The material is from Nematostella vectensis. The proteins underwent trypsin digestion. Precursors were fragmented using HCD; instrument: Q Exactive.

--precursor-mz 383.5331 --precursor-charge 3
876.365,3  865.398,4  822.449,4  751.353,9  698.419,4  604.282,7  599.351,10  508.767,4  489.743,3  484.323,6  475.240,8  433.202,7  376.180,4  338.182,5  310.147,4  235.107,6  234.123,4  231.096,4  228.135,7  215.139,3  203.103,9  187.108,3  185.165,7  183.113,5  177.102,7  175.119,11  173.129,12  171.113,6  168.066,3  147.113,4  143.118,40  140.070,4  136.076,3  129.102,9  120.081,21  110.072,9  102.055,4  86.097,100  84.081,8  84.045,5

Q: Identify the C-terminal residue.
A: R = arginine.

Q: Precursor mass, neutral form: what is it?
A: First m/z − 1.00728, then × 3: 1147.577 Da.

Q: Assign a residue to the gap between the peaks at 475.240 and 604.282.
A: The observed gap, 129.042, agrees with the residue mass of glutamate (E), 129.043.

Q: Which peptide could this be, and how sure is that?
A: GLLNFEHYR 0.99

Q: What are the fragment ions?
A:
ion	m/z
y1	175.119
y2	338.182
y3	475.240
y4	604.282
y5	751.353
y5++	376.180
y6	865.398
y6++	433.202
y7++	489.743
b2	171.113
a2	143.118
internal LN	228.135
Imm-E-H2O	84.045
Imm-L/I	86.097
Imm-E	102.055
Imm-H	110.072
Imm-F	120.081
Imm-Y	136.076

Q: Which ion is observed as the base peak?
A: That's Imm-L/I at m/z 86.097, in other words the immonium ion of leucine or isoleucine.

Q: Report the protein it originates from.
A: Glucosidase II subunit alpha (NEMVEDRAFT_v1g238696, A7RJ81), residues 167 to 175.

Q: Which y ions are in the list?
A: y1, y2, y3, y4, y5, y6 and y7.